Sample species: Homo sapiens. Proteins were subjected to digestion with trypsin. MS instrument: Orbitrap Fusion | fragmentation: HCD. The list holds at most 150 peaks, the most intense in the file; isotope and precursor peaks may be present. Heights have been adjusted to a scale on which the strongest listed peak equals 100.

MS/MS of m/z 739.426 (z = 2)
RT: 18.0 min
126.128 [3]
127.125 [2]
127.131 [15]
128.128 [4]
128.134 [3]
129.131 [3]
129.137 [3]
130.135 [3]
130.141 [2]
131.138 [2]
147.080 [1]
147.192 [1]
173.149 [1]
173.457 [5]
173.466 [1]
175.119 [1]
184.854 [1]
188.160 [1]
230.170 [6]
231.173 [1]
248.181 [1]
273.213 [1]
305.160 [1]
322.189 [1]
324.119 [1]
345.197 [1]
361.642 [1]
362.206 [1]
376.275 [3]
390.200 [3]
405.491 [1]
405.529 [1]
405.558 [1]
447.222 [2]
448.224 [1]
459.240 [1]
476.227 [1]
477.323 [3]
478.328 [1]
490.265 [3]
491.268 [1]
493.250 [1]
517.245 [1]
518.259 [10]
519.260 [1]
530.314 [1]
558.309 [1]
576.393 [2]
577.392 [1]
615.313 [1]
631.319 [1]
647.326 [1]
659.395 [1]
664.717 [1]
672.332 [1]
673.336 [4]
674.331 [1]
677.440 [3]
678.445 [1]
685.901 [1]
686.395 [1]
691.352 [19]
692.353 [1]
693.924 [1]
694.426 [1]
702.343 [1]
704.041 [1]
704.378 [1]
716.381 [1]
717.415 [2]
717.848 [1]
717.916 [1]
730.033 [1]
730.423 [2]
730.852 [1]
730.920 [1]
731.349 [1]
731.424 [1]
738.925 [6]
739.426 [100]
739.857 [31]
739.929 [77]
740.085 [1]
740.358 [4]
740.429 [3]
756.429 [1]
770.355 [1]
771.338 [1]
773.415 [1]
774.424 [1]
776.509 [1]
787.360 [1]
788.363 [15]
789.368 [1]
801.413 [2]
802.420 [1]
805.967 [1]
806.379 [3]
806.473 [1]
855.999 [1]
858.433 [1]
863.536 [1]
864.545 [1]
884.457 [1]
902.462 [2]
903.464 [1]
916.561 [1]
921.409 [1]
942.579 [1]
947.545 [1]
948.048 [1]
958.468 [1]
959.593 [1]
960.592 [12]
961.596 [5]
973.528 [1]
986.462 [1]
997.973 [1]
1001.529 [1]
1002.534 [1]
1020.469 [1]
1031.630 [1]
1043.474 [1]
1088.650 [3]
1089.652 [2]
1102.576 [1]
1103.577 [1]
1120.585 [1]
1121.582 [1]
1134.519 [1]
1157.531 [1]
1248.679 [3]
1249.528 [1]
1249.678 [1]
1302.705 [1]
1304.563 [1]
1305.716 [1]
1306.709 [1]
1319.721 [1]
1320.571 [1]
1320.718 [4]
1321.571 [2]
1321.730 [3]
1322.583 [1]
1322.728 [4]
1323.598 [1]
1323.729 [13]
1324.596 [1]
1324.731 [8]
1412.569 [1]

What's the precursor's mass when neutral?
It is 1476.837 Da, since (m/z − 1.00728) × 2 gives that value.

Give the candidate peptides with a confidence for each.
  [+229.1629]-C[+57.0215]GAPSVTVTK[+229.1629]	0.99

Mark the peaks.
126.128	tag reporter
127.125	tag reporter
127.131	tag reporter
128.128	tag reporter
128.134	tag reporter
129.131	tag reporter
129.137	tag reporter
130.135	tag reporter
130.141	tag reporter
131.138	tag reporter
230.170	tag ion
231.173	tag ion isotope
362.206	a1
376.275	y1
390.200	b1
447.222	b2
448.224	b2 isotope
477.323	y2
478.328	y2 isotope
490.265	a3
491.268	a3 isotope
518.259	b3
519.260	b3 isotope
576.393	y3
577.392	y3 isotope
615.313	b4
677.440	y4
678.445	y4 isotope
702.343	b5
730.423	precursor-H2O++
730.920	precursor-H2O++ isotope
731.424	precursor-H2O++ 2nd isotope
739.426	precursor++
739.929	precursor++ isotope
740.429	precursor++ 2nd isotope
773.415	a6
774.424	a6 isotope
776.509	y5
801.413	b6
802.420	b6 isotope
863.536	y6
864.545	y6 isotope
884.457	b7-H2O
902.462	b7
903.464	b7 isotope
942.579	y7-H2O
960.592	y7
961.596	y7 isotope
973.528	a8
1001.529	b8
1002.534	b8 isotope
1031.630	y8
1088.650	y9
1089.652	y9 isotope
1102.576	b9
1103.577	b9 isotope